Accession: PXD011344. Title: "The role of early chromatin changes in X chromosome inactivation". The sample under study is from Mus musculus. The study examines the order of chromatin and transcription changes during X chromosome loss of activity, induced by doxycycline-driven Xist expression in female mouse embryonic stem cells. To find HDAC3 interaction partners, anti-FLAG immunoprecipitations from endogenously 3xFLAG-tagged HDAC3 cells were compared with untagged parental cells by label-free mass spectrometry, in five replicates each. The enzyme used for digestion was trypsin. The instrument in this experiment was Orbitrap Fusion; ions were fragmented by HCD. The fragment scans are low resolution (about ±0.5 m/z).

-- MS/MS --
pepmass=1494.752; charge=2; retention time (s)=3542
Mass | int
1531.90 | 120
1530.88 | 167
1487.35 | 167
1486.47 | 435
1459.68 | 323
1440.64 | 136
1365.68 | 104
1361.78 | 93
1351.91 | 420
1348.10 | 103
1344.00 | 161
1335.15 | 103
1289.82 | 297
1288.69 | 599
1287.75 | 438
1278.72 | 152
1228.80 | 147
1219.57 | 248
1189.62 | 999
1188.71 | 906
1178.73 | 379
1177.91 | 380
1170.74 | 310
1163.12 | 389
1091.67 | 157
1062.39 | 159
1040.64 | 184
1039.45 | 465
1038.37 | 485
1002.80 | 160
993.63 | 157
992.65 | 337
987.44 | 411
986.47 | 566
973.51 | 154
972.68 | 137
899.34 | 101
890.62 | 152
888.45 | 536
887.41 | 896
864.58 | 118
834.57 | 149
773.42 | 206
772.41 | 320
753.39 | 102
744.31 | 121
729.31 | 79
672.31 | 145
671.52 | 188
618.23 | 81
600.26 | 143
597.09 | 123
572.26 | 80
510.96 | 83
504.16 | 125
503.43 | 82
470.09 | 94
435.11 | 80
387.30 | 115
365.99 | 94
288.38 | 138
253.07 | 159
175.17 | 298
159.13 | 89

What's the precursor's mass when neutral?
2987.489 Da = 2 × (m/z − 1.00728).

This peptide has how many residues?
27 residues.

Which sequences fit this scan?
SAEFSIHDVKTQDQDVPVTGYGQVVLR
Reliability: near certain, 99%

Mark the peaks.
159.13 is b2, 175.17 is y1, 288.38 is y2, 387.30 is y3, 435.11 is b4, 504.16 is b5-H2O, 671.52 is y6, 744.31 is a7, 772.41 is b7, 773.42 is b7 13C, 834.57 is y7, 887.41 is b8, 888.45 is b8 13C, 986.47 is b9, 987.44 is b9 13C, 992.65 is y9, 993.63 is y9 13C, 1091.67 is y10, 1170.74 is y11-H2O, 1177.91 is y21(2+), 1188.71 is y11, 1287.75 is y12, 1440.64 is b13-H2O, 1530.88 is y14, 1531.90 is y14 13C

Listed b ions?
b2, b4, b7, b8 and b9.